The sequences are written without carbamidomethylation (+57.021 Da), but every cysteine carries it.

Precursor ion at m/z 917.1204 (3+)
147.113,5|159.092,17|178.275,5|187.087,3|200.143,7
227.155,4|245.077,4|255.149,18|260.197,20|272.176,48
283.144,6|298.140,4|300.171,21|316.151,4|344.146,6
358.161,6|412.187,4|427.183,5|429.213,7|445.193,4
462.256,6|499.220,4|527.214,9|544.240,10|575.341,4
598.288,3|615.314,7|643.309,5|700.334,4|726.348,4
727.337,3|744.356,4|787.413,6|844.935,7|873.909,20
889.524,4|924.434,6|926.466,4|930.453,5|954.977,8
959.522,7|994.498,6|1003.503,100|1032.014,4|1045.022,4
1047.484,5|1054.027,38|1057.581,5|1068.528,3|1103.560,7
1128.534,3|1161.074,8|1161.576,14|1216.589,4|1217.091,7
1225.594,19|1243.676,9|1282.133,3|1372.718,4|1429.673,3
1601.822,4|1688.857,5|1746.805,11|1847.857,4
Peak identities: 1003.50 [y19++]; 272.18 [a2]; 1054.03 [y20++]; 300.17 [b2]; 260.20 [y2]; 1225.59 [y23++]; 159.09 [imm(W)]; 1161.58 [y22++ 13C]; 544.24 [b4]; 1243.68 [y12]; 954.98 [y18++]; 1161.07 [y22++]; 1103.56 [y21++]; 1217.09 [y23-NH3++]; 959.52 [y9]; 429.21 [b3]; 615.31 [a5]; 844.94 [y16++]; 358.16 [internal LED]; 994.50 [y19-H2O++]; 344.15 [internal EDV]; 462.26 [y4]; 147.11 [y1]; 1688.86 [y16]; 643.31 [b5]; 575.34 [y5]; 1601.82 [y15]; 1372.72 [y13]; 1045.02 [y20-H2O++]; 298.14 [internal DVT-H2O]; 316.15 [internal DVT]; 926.47 [y17++]; 744.36 [b6]; 445.19 [internal EDVT]; 1216.59 [y23-H2O++]; 245.08 [internal ED]; 726.35 [b6-H2O]; 1282.13 [y24++]
Plausible peptides:
  WLEDVTPGYSTQEGARPGMVLSDIK (secure, 99%)
Elemental formula: C121H189N31O40S; Calculated monoisotopic mass: 2748.3429 Da; Mass error: -1.3 ppm; Intensity explained: 74%; Protein match: 5'-3' DNA helicase ZGRF1 (ZGRF1, Q86YA3); Species: Homo sapiens; Observed mass: 2748.339 Da; Order not shown by the fragments: T11-Q12, G14-R16, P17-V20, S22-D23

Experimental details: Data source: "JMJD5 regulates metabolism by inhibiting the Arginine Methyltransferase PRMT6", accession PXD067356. Species listed for the study: Homo sapiens and Mus musculus. Recorded for this sample: genotype: JMJD5 wild type. Digestion: trypsin. Data were collected with HCD fragmentation on Orbitrap Fusion Lumos.